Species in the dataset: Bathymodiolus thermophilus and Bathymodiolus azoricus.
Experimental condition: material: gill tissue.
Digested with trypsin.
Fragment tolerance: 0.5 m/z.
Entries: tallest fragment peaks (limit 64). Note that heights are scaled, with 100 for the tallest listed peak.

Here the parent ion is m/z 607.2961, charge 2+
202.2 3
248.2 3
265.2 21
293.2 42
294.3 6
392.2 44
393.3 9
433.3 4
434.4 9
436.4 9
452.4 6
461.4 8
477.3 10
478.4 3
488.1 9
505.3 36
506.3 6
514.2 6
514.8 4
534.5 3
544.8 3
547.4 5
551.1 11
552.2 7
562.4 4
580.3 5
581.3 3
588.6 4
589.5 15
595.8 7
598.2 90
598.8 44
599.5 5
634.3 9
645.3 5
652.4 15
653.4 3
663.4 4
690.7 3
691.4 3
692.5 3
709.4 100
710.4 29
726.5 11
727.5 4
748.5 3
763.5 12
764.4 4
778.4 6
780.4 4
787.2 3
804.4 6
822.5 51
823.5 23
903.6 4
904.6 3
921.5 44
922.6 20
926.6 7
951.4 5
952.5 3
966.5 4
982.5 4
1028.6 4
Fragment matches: 436.4 [y4]; 551.1 [y5]; 652.4 [y6]; 709.4 [y7]; 822.5 [y8]; 921.5 [y9]; 461.4 [y9^2]; 293.2 [b2]; 392.2 [b3]; 505.3 [b4]; 562.4 [b5]; 663.4 [b6]; 778.4 [b7]; 982.5 [b9]; 634.3 [y6-H2O]; 691.4 [y7-H2O]; 804.4 [y8-H2O]; 903.6 [y9-H2O]; 645.3 [b6-H2O]; 265.2 [a2]; 477.3 [a4]; 598.2 [precursor-H2O^2]; 393.3 [b3 iso1]; 506.3 [b4 iso1]; 653.4 [y6 iso1]; 710.4 [y7 iso1]; 823.5 [y8 iso1]; 904.6 [y9-H2O iso1]; 922.6 [y9 iso1]
Top hit: YEVLGTDGFGR
Confidence in the match: 0.99
Chemical formula: C54H80N14O18
Theoretical neutral mass: 1212.5775 Da
Bond coverage: 7 of 10
Measured neutral mass: 1212.578 Da